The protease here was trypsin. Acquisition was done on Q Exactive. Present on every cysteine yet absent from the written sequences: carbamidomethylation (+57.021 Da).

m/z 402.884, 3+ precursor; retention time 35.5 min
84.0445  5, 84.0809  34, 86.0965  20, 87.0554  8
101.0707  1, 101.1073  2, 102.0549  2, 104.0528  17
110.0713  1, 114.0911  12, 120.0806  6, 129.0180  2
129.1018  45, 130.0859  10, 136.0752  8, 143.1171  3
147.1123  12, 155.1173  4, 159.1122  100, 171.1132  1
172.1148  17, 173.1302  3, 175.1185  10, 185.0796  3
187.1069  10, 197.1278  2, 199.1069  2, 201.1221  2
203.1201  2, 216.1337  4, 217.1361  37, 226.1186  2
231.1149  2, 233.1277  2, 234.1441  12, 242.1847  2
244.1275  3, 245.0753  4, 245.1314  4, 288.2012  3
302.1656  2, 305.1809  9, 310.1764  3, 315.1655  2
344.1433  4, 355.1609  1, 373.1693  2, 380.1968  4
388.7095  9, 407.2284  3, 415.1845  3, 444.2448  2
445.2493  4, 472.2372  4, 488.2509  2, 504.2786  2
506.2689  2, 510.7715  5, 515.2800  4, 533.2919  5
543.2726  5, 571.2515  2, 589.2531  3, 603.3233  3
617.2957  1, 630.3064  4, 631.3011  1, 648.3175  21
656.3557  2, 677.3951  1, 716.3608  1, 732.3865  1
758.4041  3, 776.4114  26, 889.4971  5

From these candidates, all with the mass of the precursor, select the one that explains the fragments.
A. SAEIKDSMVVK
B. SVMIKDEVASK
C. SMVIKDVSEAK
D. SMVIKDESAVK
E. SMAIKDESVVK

(B)

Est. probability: 99%
Ions assigned: 147.1123 (y1+); 234.1441 (y2+); 305.1809 (y3+); 533.2919 (y5+); 648.3175 (y6+); 776.4114 (y7+); 388.7095 (y7++); 889.4971 (y8+); 445.2493 (y8++); 510.7715 (y9++); 187.1069 (b2+); 129.1018 (y1-H2O+); 130.0859 (y1-NH3+); 216.1337 (y2-H2O+); 515.2800 (y5-H2O+); 630.3064 (y6-H2O+); 758.4041 (y7-H2O+); 380.1968 (y7-NH3++); 159.1122 (a2+); 143.1171 (int(VA-CO)); 171.1132 (int(VA)); 203.1201 (int(VM-CO)); 217.1361 (int(MI-CO)); 231.1149 (int(VM)); 242.1847 (int(IK)); 244.1275 (int(KD)); 245.0753 (int(DE)); 245.1314 (int(MI)); 344.1433 (int(DEV)); 355.1609 (int(KDE-H2O)); 373.1693 (int(KDE)); 472.2372 (int(KDEV)); 488.2509 (int(MIKD)); 84.0445 (imm. E-H2O); 84.0809 (imm. K-NH3); 86.0965 (imm. L/I); 101.1073 (imm. K); 102.0549 (imm. E); 104.0528 (imm. M)